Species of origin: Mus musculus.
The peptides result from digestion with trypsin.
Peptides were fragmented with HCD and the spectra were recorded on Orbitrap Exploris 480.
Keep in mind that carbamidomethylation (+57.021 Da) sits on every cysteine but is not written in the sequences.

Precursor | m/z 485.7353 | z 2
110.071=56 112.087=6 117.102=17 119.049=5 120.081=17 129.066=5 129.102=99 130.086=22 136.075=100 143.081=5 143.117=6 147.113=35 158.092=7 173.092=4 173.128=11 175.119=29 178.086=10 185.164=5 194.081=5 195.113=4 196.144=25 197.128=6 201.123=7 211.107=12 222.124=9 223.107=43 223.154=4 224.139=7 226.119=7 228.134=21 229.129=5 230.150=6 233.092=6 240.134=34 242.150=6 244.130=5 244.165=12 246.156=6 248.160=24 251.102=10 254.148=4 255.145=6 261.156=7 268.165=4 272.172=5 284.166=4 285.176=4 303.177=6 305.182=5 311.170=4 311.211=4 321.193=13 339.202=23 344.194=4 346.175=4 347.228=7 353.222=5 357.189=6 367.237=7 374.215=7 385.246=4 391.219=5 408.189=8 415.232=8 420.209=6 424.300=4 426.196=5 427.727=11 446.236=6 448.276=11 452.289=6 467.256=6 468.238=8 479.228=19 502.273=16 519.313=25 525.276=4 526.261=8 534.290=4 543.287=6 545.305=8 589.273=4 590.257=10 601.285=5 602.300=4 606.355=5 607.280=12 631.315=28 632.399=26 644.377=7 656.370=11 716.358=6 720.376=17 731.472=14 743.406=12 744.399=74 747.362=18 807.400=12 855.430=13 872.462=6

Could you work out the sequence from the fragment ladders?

A precursor at m/z 485.7353 with charge 2+ means a neutral mass of 969.456 Da.

We read the y series from the C-terminus, starting from water plus a proton (19.018):
y1 147.113: +128.095 = K
y2 261.156: +114.043 = N
y3 408.189: +147.033 = M(+15.99)
y4 479.228: +71.039 = A
y5 607.280: +128.052 = Q
y6 720.376: +113.096 = L/I
y7 807.400: +87.024 = S
Gap between the last y ion and the whole peptide (MH+): 163.06 = Y

With a calculated mass of 969.459 Da, YSLQAM(+15.99)NK is the matched peptide. The masses do not tell L from I, so that choice is not read from the ladders.

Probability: 99%
Annotated peaks: y1-H2O 129.102, y1-NH3 130.086, imm Y 136.075, y1 147.113, a2 223.107, b2-H2O 233.092, y2-NH3 244.130, b2 251.102, y2 261.156, y3-CH4SO 344.194, b3-H2O 346.175, y3 408.189, y4-CH4SO 415.232, y4 479.228, y5-CH4SO 543.287, y5-NH3 590.257, y5 607.280, y6-CH4SO 656.370, y6 720.376, y7-CH4SO 743.406, y7 807.400
Apparently also in the isolation window: VQLEQAGAR [z=2] - y1 175.119, b2 228.134, y2 246.156, y3 303.177, y4 374.215, y5 502.273, y6 631.315, y7 744.399, y8 872.462